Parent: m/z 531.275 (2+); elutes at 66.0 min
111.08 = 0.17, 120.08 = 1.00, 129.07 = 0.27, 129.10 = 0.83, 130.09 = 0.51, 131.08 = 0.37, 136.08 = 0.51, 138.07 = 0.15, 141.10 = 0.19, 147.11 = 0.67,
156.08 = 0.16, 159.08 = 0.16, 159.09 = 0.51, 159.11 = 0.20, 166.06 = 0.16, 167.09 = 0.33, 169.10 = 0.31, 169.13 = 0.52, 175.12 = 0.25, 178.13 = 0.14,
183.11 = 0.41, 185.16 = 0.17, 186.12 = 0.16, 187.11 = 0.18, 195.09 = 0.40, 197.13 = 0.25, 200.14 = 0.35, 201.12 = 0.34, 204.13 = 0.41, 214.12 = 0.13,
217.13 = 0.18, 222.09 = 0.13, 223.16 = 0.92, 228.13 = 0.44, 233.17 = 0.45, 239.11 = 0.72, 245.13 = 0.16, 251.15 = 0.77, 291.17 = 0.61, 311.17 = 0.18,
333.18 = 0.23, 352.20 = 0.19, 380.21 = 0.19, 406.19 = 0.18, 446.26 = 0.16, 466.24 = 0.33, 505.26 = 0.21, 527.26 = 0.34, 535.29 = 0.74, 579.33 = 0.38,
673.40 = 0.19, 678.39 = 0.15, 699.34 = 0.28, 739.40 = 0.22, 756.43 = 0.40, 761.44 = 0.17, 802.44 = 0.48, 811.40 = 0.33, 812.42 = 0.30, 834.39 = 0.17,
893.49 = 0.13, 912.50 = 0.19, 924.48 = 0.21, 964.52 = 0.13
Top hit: HLFEPFSGK (prob. 99%)
PTMs: none | Monoisotopic mass: 1060.5342 Da | Share of listed intensity explained: 37% | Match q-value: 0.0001 | Protein match: Vitellogenin domain-containing protein (101743290, A0A8R2M810) | Location: 250-258 | Precursor neutral mass: 1060.535 Da
Matched peaks: 147.11 y1; 204.13 y2; 291.17 y3; 535.29 y5; 811.40 y7; 924.48 y8; 251.15 b2; 527.26 b4; 129.10 y1-H2O; 130.09 y1-NH3; 186.12 y2-H2O; 187.11 y2-NH3; 380.21 b3-H2O; 223.16 a2; 120.08 immonium F

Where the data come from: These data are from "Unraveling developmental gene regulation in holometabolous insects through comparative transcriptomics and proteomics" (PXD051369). Species: Bombyx mori. Recorded for this sample: material: whole animal; time: egg, freshly laid (white); stage: egg. For digestion, trypsin was used. Tandem mass spectra were obtained on Orbitrap Exploris 480 by means of HCD fragmentation.